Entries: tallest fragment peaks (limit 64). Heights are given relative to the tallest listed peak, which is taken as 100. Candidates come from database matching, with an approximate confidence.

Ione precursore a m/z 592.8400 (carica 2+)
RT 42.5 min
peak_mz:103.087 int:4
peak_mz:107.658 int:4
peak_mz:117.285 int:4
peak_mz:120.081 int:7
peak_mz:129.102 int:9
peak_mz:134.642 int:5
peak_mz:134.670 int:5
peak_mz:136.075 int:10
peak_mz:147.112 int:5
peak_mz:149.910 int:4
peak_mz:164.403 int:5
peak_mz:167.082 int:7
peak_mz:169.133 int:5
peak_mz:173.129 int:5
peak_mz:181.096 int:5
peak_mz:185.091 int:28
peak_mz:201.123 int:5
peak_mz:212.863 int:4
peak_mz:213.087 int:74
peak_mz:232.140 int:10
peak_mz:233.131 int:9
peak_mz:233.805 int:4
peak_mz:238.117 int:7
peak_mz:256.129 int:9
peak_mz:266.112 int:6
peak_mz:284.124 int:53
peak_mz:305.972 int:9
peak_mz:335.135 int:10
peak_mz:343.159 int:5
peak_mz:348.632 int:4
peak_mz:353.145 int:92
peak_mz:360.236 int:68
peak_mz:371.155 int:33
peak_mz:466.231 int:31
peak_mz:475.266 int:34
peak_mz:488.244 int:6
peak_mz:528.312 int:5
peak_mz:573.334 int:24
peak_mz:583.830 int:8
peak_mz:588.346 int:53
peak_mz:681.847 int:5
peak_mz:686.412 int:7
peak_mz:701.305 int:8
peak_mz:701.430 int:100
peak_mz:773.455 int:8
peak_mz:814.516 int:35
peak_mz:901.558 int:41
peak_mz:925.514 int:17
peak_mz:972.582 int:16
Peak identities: 147.112 -> y1, 360.236 -> y3, 475.266 -> y4, 588.346 -> y5, 701.430 -> y6, 814.516 -> y7, 972.582 -> y9, 213.087 -> b2, 284.124 -> b3, 371.155 -> b4, 129.102 -> y1-H2O, 266.112 -> b3-H2O, 353.145 -> b4-H2O, 466.231 -> b5-H2O, 185.091 -> a2, 256.129 -> a3, 343.159 -> a4, 583.830 -> prec-H2O 2+, 173.129 -> internal SI-CO, 201.123 -> internal SI
Match: (+26)-EGASILLDGRK (70%)

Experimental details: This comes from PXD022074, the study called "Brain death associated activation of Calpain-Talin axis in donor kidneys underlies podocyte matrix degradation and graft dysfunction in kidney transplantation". Sample: Homo sapiens. Experimental condition: run type: fraction series; material: kidney cortex biopsy, pooled; fraction: gel slice 13. Digestion was done with trypsin. Run on Q Exactive HF.